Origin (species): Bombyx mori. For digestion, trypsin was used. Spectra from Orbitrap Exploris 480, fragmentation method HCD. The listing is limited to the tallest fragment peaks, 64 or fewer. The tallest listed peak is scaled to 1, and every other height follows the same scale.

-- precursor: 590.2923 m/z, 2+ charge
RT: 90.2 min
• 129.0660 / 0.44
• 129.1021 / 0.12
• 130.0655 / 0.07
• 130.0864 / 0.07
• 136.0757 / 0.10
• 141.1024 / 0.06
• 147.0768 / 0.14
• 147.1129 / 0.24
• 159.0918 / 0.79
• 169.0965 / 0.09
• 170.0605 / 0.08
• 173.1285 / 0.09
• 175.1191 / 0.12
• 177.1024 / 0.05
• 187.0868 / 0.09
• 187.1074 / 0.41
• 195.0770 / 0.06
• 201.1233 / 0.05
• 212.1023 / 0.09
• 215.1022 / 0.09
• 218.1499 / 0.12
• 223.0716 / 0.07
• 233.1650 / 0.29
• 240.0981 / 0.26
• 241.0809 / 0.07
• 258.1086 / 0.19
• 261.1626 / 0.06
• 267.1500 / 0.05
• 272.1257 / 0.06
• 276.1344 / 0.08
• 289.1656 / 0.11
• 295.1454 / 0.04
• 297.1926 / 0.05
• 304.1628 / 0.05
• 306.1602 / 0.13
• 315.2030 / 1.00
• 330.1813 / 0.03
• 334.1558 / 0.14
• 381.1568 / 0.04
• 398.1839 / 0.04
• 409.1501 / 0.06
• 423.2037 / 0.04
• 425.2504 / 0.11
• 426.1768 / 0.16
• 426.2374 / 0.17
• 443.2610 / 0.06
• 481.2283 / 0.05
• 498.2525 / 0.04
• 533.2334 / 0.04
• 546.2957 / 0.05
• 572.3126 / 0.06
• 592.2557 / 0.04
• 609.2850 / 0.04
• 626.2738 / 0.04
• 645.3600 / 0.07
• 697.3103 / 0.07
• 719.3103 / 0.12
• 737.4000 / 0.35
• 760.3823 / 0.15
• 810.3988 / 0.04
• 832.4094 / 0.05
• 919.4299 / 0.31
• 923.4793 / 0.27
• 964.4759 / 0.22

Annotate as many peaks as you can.
159.0918,imm(W)
175.1191,y1
233.1650,a2
261.1626,b2
289.1656,y2
330.1813,b3-H2O
443.2610,b4-H2O
533.2334,y4
719.3103,y5
832.4094,y6
919.4299,y7

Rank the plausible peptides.
FISLWEDNR (secure, 99%)